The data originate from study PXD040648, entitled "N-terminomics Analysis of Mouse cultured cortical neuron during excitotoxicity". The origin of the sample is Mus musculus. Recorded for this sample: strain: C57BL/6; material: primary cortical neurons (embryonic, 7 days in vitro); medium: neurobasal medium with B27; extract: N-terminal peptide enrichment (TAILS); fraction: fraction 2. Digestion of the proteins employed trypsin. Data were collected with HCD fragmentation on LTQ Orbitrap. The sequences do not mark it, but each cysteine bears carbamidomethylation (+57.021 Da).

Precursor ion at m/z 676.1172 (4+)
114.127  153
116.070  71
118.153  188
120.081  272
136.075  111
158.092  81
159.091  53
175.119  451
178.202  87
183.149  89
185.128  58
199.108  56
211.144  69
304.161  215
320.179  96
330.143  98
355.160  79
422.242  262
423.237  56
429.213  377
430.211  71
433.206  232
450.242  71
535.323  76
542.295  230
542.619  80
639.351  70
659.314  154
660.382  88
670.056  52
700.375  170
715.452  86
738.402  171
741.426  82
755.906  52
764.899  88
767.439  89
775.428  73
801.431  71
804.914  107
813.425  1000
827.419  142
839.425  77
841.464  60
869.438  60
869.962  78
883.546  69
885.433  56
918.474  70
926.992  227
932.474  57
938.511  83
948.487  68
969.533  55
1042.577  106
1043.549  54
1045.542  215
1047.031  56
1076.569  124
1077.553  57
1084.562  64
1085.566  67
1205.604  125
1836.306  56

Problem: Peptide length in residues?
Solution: The peptide is 23 residues long.

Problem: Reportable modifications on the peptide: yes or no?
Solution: Yes, it carries dimethylation on the N-terminus.

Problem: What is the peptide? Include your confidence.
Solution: (me2)-DWVIPPINLPENSRGPFPQELVR [0.90]

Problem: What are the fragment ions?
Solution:
- a1+, 116.070
- imm. F, 120.081
- y1-NH3+, 158.092
- imm. W, 159.091
- y1+, 175.119
- int(IP-CO), 183.149
- int(IP), 211.144
- b2+, 330.143
- int(PQE), 355.160
- int(PPIN), 422.242
- b3+, 429.213
- int(PPINL), 535.323
- b4+, 542.295
- y14+++, 542.619
- b5+, 639.351
- y12++, 700.375
- y6+, 741.426
- y13++, 764.899
- y14-NH3++, 804.914
- y14++, 813.425
- y15++, 869.962
- y16-NH3++, 918.474
- y16++, 926.992
- y9+, 1042.577
- b19-H2O++, 1084.562

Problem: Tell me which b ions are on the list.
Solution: b2, b3, b4 and b5.

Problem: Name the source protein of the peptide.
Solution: Cadherin-2 (Cdh2, P15116), residues 160 to 182.

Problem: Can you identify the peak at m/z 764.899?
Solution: The identity of the m/z 764.899 peak is y13++: the last 13 residues (ENSRGPFPQELVR), charge 2+.

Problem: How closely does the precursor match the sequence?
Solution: Referenced to the computed m/z of 676.1170, the error is +0.3 ppm.